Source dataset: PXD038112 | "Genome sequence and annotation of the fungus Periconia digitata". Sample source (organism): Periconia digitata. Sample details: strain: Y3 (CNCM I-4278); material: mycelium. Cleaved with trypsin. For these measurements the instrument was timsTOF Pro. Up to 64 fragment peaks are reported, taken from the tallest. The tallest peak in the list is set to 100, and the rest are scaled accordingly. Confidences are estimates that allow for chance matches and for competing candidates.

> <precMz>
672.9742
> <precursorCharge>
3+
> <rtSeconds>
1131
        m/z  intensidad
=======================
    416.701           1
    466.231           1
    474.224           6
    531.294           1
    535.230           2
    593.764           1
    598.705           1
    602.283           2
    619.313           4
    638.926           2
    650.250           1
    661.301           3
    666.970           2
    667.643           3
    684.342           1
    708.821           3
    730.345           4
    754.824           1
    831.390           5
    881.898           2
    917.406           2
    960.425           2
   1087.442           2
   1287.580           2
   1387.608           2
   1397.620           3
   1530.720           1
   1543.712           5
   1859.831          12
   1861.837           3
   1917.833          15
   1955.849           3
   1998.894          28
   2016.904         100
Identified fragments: 474.224 is y4 | 602.283 is y5 +Q | 730.345 is y6 +Q | 831.390 is y7 +T | 619.313 is y11(2+) | 1917.833 is y17 | 1087.442 is b10 | 593.764 is b11(2+) +V | 1287.580 is b12 +T | 1543.712 is b14 +QQ | 535.230 is b10-H2O(2+) | 1397.620 is b13-H2O | 666.970 is prec-H2O(3+) | 2016.904 is prec
Match: VGTDDYEHGLVTQQPDSR, good, 90%
Calculated mass: 2015.9185 Da | Mass error: -8.8 ppm | Share of listed intensity explained: 67% | Source protein: TMS membrane protein/tumor differentially expressed protein (PDIGIT_LOCUS401, A0A9W4XP34) | Protein positions: 347-364 | Taxon: Periconia digitata | Measured neutral mass: 2015.901 Da